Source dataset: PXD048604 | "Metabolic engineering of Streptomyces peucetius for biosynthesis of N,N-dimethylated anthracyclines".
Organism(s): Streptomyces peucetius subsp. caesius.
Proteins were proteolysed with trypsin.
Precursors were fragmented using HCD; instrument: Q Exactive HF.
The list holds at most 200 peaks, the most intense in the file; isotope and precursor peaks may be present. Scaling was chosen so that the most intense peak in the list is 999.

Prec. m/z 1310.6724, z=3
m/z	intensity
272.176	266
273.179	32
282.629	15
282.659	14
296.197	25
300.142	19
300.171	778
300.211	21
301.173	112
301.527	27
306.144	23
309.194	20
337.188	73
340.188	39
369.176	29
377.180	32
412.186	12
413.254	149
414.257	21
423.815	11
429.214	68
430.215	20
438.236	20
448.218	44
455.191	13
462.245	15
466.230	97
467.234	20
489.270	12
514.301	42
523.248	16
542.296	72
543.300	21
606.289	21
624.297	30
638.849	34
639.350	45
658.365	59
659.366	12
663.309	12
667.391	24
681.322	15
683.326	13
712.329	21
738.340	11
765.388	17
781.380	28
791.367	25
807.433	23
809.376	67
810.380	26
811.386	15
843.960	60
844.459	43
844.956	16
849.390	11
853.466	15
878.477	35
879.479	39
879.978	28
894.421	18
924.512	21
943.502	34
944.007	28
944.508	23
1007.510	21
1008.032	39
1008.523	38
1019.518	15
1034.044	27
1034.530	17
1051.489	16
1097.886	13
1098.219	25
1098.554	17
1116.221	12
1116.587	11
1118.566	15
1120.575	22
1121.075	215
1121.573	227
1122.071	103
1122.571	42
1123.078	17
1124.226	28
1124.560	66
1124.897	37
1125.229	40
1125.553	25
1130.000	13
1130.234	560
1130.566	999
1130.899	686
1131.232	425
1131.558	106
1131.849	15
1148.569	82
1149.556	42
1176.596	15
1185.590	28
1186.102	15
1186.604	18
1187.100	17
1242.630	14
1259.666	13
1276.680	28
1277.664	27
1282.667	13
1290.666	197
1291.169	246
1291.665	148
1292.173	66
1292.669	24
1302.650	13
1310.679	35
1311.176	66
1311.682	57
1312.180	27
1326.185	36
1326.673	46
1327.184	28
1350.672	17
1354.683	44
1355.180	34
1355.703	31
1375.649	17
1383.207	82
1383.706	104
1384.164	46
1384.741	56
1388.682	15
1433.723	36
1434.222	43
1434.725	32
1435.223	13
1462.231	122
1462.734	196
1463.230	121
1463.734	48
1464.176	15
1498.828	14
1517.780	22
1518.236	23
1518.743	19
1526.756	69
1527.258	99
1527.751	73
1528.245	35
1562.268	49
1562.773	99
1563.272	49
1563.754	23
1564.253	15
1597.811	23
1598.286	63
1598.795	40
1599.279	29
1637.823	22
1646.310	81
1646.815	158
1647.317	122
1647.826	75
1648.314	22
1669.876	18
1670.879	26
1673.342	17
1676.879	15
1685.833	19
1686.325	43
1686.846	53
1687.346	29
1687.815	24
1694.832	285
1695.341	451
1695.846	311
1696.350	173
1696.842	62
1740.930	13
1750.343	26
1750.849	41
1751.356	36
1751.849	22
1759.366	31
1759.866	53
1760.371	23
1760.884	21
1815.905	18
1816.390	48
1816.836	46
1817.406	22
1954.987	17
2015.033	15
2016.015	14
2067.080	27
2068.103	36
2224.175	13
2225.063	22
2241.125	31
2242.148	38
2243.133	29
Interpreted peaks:
462.25: y3 +WTR
658.37: y5 +PV
489.27: y7^2 +YR
1276.68: y9 +WL
638.85: y9^2
843.96: y13^2
879.48: y14^2 +A
943.50: y15^2 +Q
2015.03: y16 +E
1008.03: y16^2
2241.13: y18 +PE
1121.08: y18^2
1185.59: y19^2 +E
1290.67: y21^2 +PL
1326.19: y22^2 +A
1354.68: y23^2 +G
1383.21: y24^2 +G
1433.72: y25^2 +T
1462.23: y26^2 +G
1526.76: y27^2 +E
1562.27: y28^2 +A
1597.81: y29^2 +A
1646.31: y30^2 +P
1694.83: y31^2 +P
1759.37: y32^2 +E
1815.91: y33^2 +I
300.17: b2 +LW
413.25: b3 +I
542.30: b4 +E
639.35: b5 +P
807.43: b7 +PA
878.48: b8 +A
1007.51: b9 +E
1350.67: b14
543.30: y4-H2O
1259.67: y9-NH3
1388.68: y10-NH3
1669.88: y13-NH3
1740.93: y14-NH3
1176.60: y19-H2O^2
1517.78: y27-H2O^2
1518.24: y27-NH3^2
1637.82: y30-NH3^2
1685.83: y31-H2O^2
1686.33: y31-NH3^2
1750.34: y32-H2O^2
272.18: a2
514.30: a4
337.19: internal PPAA
340.19: internal IEP
369.18: internal PAAE
429.21: internal WIE
466.23: internal PPAAE
523.25: internal PPAAEG
273.18: a2 iso1
301.17: b2 iso1
414.26: b3 iso1
430.22: internal WIE iso1
467.23: internal PPAAE iso1
659.37: y5 iso1
844.46: y13^2 iso1
844.96: y13^2 iso2
879.98: y14^2 iso1
944.01: y15^2 iso1
944.51: y15^2 iso2
1121.57: y18^2 iso1
1122.07: y18^2 iso2
1122.57: y18^2 iso3
1291.17: y21^2 iso1
1291.67: y21^2 iso2
1292.17: y21^2 iso3
1355.18: y23^2 iso1
1383.71: y24^2 iso1
1434.22: y25^2 iso1
1434.73: y25^2 iso2
1435.22: y25^2 iso3
1462.73: y26^2 iso1
1463.23: y26^2 iso2
1463.73: y26^2 iso3
1518.74: y27-NH3^2 iso1
1527.26: y27^2 iso1
1527.75: y27^2 iso2
1528.25: y27^2 iso3
1562.77: y28^2 iso1
1563.27: y28^2 iso2
1646.82: y30^2 iso1
1647.32: y30^2 iso2
1647.83: y30^2 iso3
1670.88: y13-NH3 iso1
1695.34: y31^2 iso1
1695.85: y31^2 iso2
1696.35: y31^2 iso3
1750.85: y32-H2O^2 iso1
1751.36: y32-H2O^2 iso2
1751.85: y32-H2O^2 iso3
1759.87: y32^2 iso1
1760.37: y32^2 iso2
1760.88: y32^2 iso3
2242.15: y18 iso1
2243.13: y18 iso2
Best match: LWIEPPAAEGTGGAPLEPEEQAPLAEWLYRPVWTR, probability 0.99
Modifications: none
Theoretical neutral mass: 3928.9788 Da
Error: +4.2 ppm
Precursor neutral mass: 3928.995 Da